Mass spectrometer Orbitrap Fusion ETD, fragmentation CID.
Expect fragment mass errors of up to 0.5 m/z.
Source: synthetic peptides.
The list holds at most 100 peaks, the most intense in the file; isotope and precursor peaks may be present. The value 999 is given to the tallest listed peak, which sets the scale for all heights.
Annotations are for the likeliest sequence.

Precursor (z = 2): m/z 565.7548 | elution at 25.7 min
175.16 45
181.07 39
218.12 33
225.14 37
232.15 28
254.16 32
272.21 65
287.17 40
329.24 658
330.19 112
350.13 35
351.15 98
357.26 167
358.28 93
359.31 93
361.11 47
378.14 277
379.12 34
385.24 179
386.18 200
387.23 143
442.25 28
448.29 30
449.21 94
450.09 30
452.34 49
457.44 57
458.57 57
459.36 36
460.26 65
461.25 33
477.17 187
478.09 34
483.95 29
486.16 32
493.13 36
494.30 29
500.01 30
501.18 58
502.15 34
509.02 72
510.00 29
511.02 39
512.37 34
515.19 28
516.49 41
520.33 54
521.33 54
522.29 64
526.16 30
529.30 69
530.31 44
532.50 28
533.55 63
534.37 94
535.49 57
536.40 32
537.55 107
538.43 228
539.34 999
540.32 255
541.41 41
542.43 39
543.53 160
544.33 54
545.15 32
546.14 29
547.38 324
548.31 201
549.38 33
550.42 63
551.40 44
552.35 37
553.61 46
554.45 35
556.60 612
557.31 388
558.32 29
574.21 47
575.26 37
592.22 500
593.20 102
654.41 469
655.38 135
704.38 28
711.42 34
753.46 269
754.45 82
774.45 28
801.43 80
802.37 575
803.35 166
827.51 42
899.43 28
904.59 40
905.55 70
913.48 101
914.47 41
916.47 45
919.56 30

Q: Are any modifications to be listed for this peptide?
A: Yes. To be listed: carbamidomethylation on C1 and carbamidomethylation on C3.

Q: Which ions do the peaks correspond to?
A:
175.16,y1 +R
232.15,y2 +G
329.24,y3 +P
442.25,y4 +L
539.34,y5 +P
654.41,y6 +D
753.46,y7 +V
913.48,y8 +C(+57.02)
218.12,b2 +C(+57.02)G
378.14,b3 +C(+57.02)
477.17,b4 +V
592.22,b5 +D
802.37,b7 +PL
899.43,b8 +P
522.29,y5-NH3
574.21,b5-H2O
350.13,a3
449.21,a4
556.60,parent-H2O^2+
379.12,b3 isotope
478.09,b4 isotope
540.32,y5 isotope
593.20,b5 isotope
655.38,y6 isotope
754.45,y7 isotope
803.35,b7 isotope
914.47,y8 isotope

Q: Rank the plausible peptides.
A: C(+57.02)GC(+57.02)VDPLPGR (prob. 90%)

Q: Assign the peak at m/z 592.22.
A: m/z 592.22, ion b5, the first 5 residues (CGCVD), charge 1+.

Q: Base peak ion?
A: At m/z 539.34 the ion is y5, which denotes the last 5 residues (PLPGR), charge 1+.

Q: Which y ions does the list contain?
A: y1, y2, y3, y4, y5, y6, y7 and y8.

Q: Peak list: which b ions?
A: b2, b3, b4, b5, b7 and b8.